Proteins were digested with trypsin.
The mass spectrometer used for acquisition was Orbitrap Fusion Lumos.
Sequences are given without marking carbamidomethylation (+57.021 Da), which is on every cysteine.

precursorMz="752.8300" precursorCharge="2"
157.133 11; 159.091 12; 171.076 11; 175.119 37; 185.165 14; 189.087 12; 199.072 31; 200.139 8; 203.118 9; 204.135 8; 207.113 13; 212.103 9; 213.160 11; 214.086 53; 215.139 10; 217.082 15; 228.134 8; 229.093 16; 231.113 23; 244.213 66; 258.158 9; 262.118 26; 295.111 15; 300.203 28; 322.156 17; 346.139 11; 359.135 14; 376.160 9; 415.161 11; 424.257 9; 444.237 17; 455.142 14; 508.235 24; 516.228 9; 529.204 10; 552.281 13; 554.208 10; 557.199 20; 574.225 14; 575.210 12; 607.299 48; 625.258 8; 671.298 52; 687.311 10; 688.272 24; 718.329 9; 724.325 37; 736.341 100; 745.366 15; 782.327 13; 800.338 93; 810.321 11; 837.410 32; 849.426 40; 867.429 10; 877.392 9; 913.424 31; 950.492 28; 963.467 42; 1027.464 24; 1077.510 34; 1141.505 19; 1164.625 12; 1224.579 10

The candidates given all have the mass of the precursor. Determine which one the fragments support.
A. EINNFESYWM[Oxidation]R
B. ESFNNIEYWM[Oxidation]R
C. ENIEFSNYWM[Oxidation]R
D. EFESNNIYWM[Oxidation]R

Answer: B
The number of matched b and y ions is 4 for A, 9 for B, 4 for C and 4 for D.

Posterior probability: 99%
Explained peaks:
| m/z | ion |
|---|---|
| 159.091 | imm W |
| 175.119 | y1 |
| 189.087 | a2 |
| 199.072 | b2-H2O |
| 217.082 | b2 |
| 258.158 | y2-CH4SO |
| 322.156 | y2 |
| 346.139 | b3-H2O |
| 376.160 | internal FNN |
| 444.237 | y3-CH4SO |
| 508.235 | y3 |
| 574.225 | b5-H2O |
| 575.210 | b5-NH3 |
| 607.299 | y4-CH4SO |
| 671.298 | y4 |
| 687.311 | b6-H2O |
| 736.341 | y5-CH4SO |
| 782.327 | y5-H2O |
| 800.338 | y5 |
| 849.426 | y6-CH4SO |
| 913.424 | y6 |
| 963.467 | y7-CH4SO |
| 1027.464 | y7 |
| 1077.510 | y8-CH4SO |
| 1141.505 | y8 |
| 1224.579 | y9-CH4SO |